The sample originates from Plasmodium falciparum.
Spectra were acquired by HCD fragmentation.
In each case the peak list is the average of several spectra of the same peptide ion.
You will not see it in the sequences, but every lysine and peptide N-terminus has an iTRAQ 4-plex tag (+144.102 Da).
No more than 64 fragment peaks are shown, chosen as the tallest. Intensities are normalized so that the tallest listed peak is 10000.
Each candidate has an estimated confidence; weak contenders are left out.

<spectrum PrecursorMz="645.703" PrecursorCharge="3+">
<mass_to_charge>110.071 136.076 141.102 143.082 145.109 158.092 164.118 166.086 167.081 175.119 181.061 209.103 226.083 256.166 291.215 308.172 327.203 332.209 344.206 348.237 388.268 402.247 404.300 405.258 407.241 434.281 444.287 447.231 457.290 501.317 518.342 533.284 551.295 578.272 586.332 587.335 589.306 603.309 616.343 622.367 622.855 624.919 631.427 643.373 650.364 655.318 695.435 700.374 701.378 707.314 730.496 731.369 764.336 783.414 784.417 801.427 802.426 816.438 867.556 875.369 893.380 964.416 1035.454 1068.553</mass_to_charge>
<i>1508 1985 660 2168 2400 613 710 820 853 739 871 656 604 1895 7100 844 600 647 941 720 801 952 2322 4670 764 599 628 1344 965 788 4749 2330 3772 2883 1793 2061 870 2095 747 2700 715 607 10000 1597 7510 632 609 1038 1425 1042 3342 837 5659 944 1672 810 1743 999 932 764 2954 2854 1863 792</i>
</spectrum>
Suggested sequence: YVSGVPSYAHVLINK
Confidence in the match: near certain
PTMs: only the fixed ones
Chemical formula: C85[13C]6H143N21[15N]2O23
Theoretical neutral mass: 1934.0869 Da
Cleavages seen: 10 of 14
Stretches of unproven order: S3-G4, P6-A9
Peaks accounted for:
| m/z | ion |
|---|---|
| 110.071 | Imm-H |
| 136.076 | Imm-Y |
| 145.109 | cleaved tag |
| 209.103 | internal AH |
| 291.215 | y1 |
| 308.172 | b1 |
| 405.258 | y2 |
| 407.241 | b2 |
| 434.281 | y6^2 |
| 447.231 | internal VPSY |
| 501.317 | y3-NH3 |
| 518.342 | y3 |
| 533.284 | b4-H2O |
| 551.295 | b4 |
| 586.332 | y9-NH3^2 |
| 603.309 | b10^2 |
| 622.367 | a5 |
| 631.427 | y4 |
| 643.373 | y10^2 |
| 650.364 | b5 |
| 655.318 | internal PSYAHV |
| 700.374 | b12-H2O^2 |
| 730.496 | y5 |
| 816.438 | b7-H2O |
| 867.556 | y6 |
| 1068.553 | b9 |